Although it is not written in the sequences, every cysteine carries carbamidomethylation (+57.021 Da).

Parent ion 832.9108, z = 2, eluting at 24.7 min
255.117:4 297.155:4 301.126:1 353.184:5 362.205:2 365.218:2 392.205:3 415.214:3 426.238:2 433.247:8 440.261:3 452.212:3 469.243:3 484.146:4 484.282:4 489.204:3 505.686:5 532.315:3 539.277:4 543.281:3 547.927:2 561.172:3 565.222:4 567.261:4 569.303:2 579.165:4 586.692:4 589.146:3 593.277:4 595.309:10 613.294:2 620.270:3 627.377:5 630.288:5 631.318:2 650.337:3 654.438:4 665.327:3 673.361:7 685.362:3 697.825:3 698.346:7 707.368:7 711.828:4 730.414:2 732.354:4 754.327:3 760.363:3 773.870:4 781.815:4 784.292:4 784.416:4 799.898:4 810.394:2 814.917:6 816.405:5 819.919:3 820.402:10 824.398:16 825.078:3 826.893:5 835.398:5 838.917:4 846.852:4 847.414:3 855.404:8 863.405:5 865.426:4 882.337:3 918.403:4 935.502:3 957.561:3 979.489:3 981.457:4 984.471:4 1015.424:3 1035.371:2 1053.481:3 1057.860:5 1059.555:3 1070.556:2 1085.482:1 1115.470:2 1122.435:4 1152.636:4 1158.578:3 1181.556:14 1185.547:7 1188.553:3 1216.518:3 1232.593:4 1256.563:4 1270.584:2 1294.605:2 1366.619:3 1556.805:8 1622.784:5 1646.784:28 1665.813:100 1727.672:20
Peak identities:
  353.184 b4-H2O
  362.205 y3
  433.247 y4
  484.282 b5
  532.315 y5
  595.309 b6-H2O
  698.346 y13^2
  773.870 y15-NH3^2
  810.394 y7
  824.398 parent-NH3^2
  855.404 b9
  981.457 y9
  1181.556 y11
  1232.593 b12
  1294.605 y12
Assignment: TPATLEAGNDYVAQSK
Probability correct: 99%
Modified residues: none | Elemental formula: C71H113N19O27 | Calculated monoisotopic mass: 1663.8053 Da | Precursor error: +1.0 ppm | Share of listed intensity explained: 17% | Bond coverage: 8 of 15 | Observed mass: 1663.807 Da | Stretches of unproven order: T1-A3, E6-A7, G8-N9, D10-Y11, Q14-K16

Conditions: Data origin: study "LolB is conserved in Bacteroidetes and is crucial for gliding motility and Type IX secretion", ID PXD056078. The sample was taken from Flavobacterium johnsoniae. Membranes pelleted by ultracentrifugation, inner membrane solubilized with N-lauroylsarcosine; FASP trypsin digestion; nanoElute2 60 min gradient, C18 25 cm column; timsTOF Pro PASEF; PEAKS label-free quantification. The protease used was trypsin. Acquisition was done on timsTOF Pro.